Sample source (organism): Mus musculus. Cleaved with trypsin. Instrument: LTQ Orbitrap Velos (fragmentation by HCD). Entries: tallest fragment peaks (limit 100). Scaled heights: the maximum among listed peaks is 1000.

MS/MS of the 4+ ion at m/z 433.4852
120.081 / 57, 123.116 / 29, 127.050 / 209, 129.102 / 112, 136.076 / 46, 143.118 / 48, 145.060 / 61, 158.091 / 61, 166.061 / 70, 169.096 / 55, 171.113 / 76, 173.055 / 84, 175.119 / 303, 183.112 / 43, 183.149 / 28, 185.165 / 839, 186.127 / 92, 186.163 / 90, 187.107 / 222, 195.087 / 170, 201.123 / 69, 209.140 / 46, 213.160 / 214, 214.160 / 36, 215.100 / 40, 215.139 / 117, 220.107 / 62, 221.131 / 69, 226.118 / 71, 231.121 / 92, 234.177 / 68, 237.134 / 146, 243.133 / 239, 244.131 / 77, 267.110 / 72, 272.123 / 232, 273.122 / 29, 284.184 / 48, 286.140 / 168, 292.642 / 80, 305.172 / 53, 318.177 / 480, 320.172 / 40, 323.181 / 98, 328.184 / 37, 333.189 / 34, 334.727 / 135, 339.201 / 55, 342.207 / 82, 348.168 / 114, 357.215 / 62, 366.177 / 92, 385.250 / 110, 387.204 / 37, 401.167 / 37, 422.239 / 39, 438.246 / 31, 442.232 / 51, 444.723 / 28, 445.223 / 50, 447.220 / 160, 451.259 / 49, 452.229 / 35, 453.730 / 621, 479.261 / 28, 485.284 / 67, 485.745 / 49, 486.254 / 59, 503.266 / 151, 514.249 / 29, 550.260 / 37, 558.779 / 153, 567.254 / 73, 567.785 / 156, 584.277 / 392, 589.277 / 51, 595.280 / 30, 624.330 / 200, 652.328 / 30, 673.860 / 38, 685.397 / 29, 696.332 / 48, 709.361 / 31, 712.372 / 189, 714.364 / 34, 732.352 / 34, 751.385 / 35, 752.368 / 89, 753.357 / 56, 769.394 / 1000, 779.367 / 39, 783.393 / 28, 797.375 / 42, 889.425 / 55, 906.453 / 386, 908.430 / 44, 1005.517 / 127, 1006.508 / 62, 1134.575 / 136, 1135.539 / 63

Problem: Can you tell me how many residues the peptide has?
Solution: It contains 15 residues.

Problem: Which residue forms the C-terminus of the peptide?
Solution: Arginine, i.e. R.

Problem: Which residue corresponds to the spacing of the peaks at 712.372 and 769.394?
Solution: The observed gap, 57.022, agrees with the residue mass of glycine (G), 57.021.

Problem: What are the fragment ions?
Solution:
- 175.119: y1
- 318.177: y2
- 447.220: y3
- 584.277: y4
- 292.642: y4++
- 712.372: y5
- 769.394: y6
- 906.453: y7
- 453.730: y7++
- 1005.517: y8
- 503.266: y8++
- 567.785: y9++
- 624.330: y10++
- 673.860: y11++
- 213.160: b2
- 158.091: y1-NH3
- 567.254: y4-NH3
- 751.385: y6-H2O
- 752.368: y6-NH3
- 889.425: y7-NH3
- 444.723: y7-H2O++
- 558.779: y9-H2O++
- 185.165: a2
- 143.118: internal-LG-CO
- 145.060: internal-GD-CO
- 171.113: internal-LG
- 173.055: internal-GD
- 187.107: internal-DV-CO
- 195.087: internal-HG
- 209.140: internal-VH-CO
- 215.100: internal-DV
- 215.139: internal-IE-CO
- 237.134: internal-VH
- 243.133: internal-IE
- 267.110: internal-HE
- 272.123: internal-GDV
- 286.140: internal-LGD
- 323.181: internal-HGK
- 328.184: internal-DVI
- 348.168: internal-EVH-H2O
- 366.177: internal-EVH
- 479.261: internal-IEVH

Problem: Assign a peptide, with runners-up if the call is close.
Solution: VLGDVIEVHGKHEE[Methyl]R 0.85 / something unlisted 0.15

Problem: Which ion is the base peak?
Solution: m/z 769.394 is due to y6, that is, the last 6 residues (GKHEER), charge 1+.

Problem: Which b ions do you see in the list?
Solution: b2.